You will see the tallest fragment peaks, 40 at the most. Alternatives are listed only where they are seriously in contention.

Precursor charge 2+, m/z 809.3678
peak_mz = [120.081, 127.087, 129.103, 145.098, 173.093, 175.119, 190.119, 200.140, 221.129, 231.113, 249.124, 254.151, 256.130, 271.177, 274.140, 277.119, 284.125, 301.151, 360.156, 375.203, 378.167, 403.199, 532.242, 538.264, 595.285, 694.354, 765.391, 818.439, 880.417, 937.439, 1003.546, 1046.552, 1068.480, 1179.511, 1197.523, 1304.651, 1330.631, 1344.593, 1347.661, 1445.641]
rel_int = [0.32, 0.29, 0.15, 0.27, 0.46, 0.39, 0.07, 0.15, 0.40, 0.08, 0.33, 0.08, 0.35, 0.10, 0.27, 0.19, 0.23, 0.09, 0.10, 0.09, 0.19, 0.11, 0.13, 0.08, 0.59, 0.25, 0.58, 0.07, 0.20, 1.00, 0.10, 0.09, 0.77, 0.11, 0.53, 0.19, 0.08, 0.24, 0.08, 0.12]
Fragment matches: {"175.119": "y1 +R", "538.264": "y4 +SFE", "595.285": "y5 +G", "694.354": "y6 +V", "765.391": "y7 +A", "880.417": "y8 +D", "937.439": "y9 +G", "1068.480": "y10 +M", "1197.523": "y11 +E", "1344.593": "y12 +F", "1445.641": "y13 +T", "173.093": "b2 +TA", "274.140": "b3 +T", "1179.511": "y11-18", "256.130": "b3-18", "403.199": "b4-18", "532.242": "b5-18", "145.098": "a2", "221.129": "int TF-28", "231.113": "int TF-18", "249.124": "int TF", "277.119": "int FE", "360.156": "int TFE-18", "378.167": "int TFE", "120.081": "imm. F"}
Suggested sequence: TATFEMGDAVGSFER, 99%
Monoisotopic mass: 1616.7141 Da | Precursor error: +4.3 ppm | Matched intensity: 81% | Backbone bonds with an ion: 11 of 14 | Cleavage: one end was not made by the enzyme | Order not shown by the fragments: T1-A2, S12-E14

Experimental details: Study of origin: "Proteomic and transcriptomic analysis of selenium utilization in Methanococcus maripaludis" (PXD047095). The sample is from Methanococcus maripaludis. Conditions of this sample: strain: JJ (DSM 2067); genome: CP026606; material: cells; medium: McSe medium. Proteins were digested with trypsin. The fragmentation method was HCD, and the measurements were made on Q Exactive.